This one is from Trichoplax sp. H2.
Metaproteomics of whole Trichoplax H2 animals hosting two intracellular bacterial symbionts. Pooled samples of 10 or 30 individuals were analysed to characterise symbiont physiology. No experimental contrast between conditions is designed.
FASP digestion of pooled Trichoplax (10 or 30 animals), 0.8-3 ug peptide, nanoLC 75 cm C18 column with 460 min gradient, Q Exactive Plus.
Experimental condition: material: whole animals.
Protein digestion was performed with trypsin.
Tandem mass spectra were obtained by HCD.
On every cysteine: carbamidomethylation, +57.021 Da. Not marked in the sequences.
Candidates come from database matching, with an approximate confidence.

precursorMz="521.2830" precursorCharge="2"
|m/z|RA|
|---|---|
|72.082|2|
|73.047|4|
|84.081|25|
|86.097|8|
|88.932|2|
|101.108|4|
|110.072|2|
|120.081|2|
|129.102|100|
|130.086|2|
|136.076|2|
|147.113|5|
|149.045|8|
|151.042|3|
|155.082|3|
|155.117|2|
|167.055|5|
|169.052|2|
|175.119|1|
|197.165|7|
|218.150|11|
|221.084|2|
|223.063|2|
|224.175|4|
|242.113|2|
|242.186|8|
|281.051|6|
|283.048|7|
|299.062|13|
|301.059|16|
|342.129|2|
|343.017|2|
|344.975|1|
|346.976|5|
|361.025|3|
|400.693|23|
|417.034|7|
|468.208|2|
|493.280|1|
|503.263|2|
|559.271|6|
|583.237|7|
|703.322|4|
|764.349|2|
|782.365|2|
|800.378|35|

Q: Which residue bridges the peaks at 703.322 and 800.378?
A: The gap equals 97.056 and corresponds to proline (P), which has a residue mass of 97.053.

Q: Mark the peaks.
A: imm(K-17) 84.081, imm(L/I) 86.097, a1 101.108, y1-18 129.102, y1-17 130.086, y1 147.113, y2 218.150, b2-18 224.175, internal PGS 242.113, b2 242.186, internal PED 342.129, y8^2 400.693, internal PGSPE 468.208, y5 559.271, internal PGSPED 583.237, y7 703.322, y8-18 782.365, y8 800.378

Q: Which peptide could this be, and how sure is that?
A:
1. KIPGSPEDAK: 0.99

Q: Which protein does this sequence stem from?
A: Microsomal glutathione S-transferase 1 (TRIADDRAFT_53118, B3RNC8, Trichoplax adhaerens), residues 44 to 53.

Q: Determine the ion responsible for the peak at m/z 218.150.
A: At m/z 218.150: y2, corresponding to the last 2 residues (AK), charge 1+.